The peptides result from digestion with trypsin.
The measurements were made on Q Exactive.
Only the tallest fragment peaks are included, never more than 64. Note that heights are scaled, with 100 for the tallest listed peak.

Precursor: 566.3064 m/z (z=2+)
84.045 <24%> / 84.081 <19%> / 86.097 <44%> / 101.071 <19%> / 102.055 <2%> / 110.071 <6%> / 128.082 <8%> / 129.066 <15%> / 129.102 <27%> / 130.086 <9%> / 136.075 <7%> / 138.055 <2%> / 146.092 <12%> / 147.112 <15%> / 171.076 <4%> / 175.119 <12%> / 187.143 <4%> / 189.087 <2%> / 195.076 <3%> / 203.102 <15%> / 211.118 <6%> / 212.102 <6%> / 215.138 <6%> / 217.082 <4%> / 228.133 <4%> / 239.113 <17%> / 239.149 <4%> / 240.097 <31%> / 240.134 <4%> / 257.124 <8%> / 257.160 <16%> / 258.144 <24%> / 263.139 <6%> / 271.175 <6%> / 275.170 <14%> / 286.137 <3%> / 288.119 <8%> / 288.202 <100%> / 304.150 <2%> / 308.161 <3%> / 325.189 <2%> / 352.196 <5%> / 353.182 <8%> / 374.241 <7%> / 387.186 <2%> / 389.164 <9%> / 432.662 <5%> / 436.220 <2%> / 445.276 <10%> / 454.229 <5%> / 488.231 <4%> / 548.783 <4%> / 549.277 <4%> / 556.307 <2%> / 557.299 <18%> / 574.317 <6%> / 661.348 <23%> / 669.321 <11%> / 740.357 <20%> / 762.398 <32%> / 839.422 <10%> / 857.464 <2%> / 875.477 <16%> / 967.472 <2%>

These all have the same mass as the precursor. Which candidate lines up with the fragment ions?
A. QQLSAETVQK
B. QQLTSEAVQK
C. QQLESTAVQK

Choose B, QQLTSEAVQK. How many b and y ions does each candidate match? 6 for A, 9 for B and 7 for C.

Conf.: 99%
Fragment ions:
147.112	y1
275.170	y2
374.241	y3
445.276	y4
574.317	y5
661.348	y6
762.398	y7
875.477	y8
257.124	b2
129.102	y1-H2O
130.086	y1-NH3
257.160	y2-H2O
258.144	y2-NH3
556.307	y5-H2O
857.464	y8-H2O
239.113	b2-H2O
240.097	b2-NH3
352.196	b3-H2O
353.182	b3-NH3
454.229	b4-NH3
669.321	b6-H2O
740.357	b7-H2O
839.422	b8-H2O
967.472	b9-H2O
101.071	a1
557.299	p-H2O++
171.076	int. TS-H2O
187.143	int. LT-CO
189.087	int. TS
215.138	int. LT
217.082	int. SE
228.133	int. VQ
288.119	int. SEA
387.186	int. SEAV
389.164	int. TSEA
84.045	imm(E-H2O)
84.081	imm(K-NH3)
86.097	imm(L/I)
102.055	imm(E)